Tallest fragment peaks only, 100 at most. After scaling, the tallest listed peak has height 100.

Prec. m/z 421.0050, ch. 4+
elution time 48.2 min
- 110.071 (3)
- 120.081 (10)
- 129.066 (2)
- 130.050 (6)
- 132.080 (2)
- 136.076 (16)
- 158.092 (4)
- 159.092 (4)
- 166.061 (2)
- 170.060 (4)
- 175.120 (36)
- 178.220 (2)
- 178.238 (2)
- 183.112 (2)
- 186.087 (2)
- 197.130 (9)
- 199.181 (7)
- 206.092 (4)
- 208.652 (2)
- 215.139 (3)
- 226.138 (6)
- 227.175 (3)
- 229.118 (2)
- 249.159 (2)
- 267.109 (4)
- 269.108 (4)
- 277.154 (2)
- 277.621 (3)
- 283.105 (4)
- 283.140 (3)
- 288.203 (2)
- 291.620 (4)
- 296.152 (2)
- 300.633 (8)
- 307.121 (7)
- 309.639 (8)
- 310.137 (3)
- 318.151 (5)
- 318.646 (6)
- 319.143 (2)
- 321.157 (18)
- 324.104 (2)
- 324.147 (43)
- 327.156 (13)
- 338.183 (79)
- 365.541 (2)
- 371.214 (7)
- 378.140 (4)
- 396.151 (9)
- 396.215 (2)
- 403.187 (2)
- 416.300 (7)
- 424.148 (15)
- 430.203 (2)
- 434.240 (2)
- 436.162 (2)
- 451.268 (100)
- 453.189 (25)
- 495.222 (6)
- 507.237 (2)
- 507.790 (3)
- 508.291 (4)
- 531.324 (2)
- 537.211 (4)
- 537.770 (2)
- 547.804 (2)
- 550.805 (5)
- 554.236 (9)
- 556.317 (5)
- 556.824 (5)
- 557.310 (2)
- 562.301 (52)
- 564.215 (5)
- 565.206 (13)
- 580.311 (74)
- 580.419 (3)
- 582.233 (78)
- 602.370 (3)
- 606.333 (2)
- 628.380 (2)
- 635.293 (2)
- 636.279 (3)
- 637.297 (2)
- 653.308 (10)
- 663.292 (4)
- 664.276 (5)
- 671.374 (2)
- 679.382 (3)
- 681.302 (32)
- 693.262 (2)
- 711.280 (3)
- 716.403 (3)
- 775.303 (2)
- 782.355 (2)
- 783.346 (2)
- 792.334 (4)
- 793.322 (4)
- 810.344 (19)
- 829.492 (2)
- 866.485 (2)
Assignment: LLLIQPHHTPDLRK
How sure: 0.35
Precursor neutral mass: 1679.991 Da
Fragment assignments: 199.181 (a2); 416.300 (y3); 550.805 (y9++); 227.175 (b2); 110.071 (imm. H); 866.485 (y7); 531.324 (y4); 628.380 (y5); 671.374 (y11++); 208.652 (y3++)

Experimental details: Proteolysis was carried out with trypsin. Tandem mass spectra were obtained on Orbitrap Fusion Lumos by means of HCD fragmentation.